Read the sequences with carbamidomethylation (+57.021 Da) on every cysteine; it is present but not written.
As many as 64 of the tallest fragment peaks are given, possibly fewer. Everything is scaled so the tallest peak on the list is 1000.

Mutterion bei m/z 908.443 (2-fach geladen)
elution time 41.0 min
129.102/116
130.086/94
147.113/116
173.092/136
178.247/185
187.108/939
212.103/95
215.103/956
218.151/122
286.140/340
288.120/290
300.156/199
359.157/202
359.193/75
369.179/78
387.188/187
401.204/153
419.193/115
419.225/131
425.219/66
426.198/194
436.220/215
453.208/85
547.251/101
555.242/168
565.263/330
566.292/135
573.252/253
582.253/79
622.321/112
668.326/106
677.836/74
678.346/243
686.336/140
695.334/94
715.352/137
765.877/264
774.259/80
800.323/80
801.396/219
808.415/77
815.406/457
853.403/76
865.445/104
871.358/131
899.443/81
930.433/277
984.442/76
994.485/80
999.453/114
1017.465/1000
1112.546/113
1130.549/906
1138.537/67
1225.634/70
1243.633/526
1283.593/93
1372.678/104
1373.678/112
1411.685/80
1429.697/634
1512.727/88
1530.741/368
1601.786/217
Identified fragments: {"y_1 +K": 147.113, "y_2 +A": 218.151, "y_3 +W[+31.9898]": 436.220, "y_4 +E": 565.263, "y_5 +I": 678.346, "y_6 +H": 815.406, "y_7 +D": 930.433, "y_8 +S": 1017.465, "y_9 +L": 1130.549, "y_10 +L": 1243.633, "y_10^2": 622.321, "y_11 +E": 1372.678, "y_12 +G": 1429.697, "y_12^2": 715.352, "y_13 +T": 1530.741, "y_13^2": 765.877, "y_14 +A": 1601.786, "y_14^2": 801.396, "b_2 +DV": 215.103, "b_3 +A": 286.140, "b_4 +T": 387.188, "b_6 +GE": 573.252, "b_7 +L": 686.336, "b_11": 1138.537, "y_1-H2O": 129.102, "y_1-NH3": 130.086, "y_3-NH3": 419.193, "y_4-H2O": 547.251, "y_8-H2O": 999.453, "y_9-H2O": 1112.546, "y_10-H2O": 1225.634, "y_11-H2O^2": 677.836, "y_12-H2O": 1411.685, "y_13-H2O": 1512.727, "b_4-H2O": 369.179, "b_5-H2O": 426.198, "b_6-H2O": 555.242, "b_7-H2O": 668.326, "a_2": 187.108, "a_4": 359.193, "p-H2O^2": 899.443, "AT internal": 173.092, "TGE internal": 288.120, "GEL internal": 300.156, "ATGE internal": 359.157, "TGEL internal": 401.204, "LSDH internal": 453.208, "y_11 M+1": 1373.678}
Rank 1: DVATGELLSDHIEW[+31.9898]AK - strong, 90%
Share of listed intensity explained: 88% | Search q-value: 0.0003 | Measured neutral mass: 1814.871 Da | Order taken from the database: D1-V2

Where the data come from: organism=Prevotella intermedia ATCC 25611 = DSM 20706. Sample conditions: strain: ATCC 25611. Proteins were cut into peptides with trypsin. For these measurements the instrument was Orbitrap Fusion Lumos.